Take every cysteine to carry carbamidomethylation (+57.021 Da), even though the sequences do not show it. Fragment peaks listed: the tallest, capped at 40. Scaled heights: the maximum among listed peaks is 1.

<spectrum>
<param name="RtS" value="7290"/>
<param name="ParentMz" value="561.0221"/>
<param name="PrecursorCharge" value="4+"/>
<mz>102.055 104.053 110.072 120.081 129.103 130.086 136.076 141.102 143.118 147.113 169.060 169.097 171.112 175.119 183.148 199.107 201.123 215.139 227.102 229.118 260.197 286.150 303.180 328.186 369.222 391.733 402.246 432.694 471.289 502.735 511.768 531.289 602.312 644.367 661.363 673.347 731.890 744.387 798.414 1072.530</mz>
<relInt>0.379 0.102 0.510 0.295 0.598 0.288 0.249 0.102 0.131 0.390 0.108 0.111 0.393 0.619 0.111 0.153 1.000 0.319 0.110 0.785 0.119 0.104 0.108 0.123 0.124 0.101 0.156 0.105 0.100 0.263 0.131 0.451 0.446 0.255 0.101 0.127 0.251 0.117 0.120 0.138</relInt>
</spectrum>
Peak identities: 175.119: y1 | 303.180: y2 | 402.246: y3 | 531.289: y4 | 644.367: y5 | 1072.530: y9 | 229.118: b2 | 328.186: b3 | 286.150: y2-NH3 | 201.123: a2 | 141.102: int. AP-CO | 143.118: int. VA-CO | 169.097: int. AP | 171.112: int. VA | 102.055: immonium E | 110.072: immonium H
Call: VEVAAPAHRGT[+79.9663]PDTDLEVQR (0.85) / something else (0.15)
Modified residues: phosphorylation on T11 | Chemical formula: C91H150N29O35P | Precursor error: +0.3 ppm | Source protein: Ataxin-1-like (ATXN1L, P0C7T5) | Species: Homo sapiens | Measured neutral mass: 2240.059 Da

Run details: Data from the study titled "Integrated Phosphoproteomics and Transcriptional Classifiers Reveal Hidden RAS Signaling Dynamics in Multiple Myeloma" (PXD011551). Sample organism: Homo sapiens. Sample conditions: health: multiple myeloma; strain: MM.1S; extract: phosphopeptide enrichment (Fe3+-IMAC). Proteins were subjected to digestion with trypsin. MS/MS on Q Exactive Plus, fragmentation by HCD.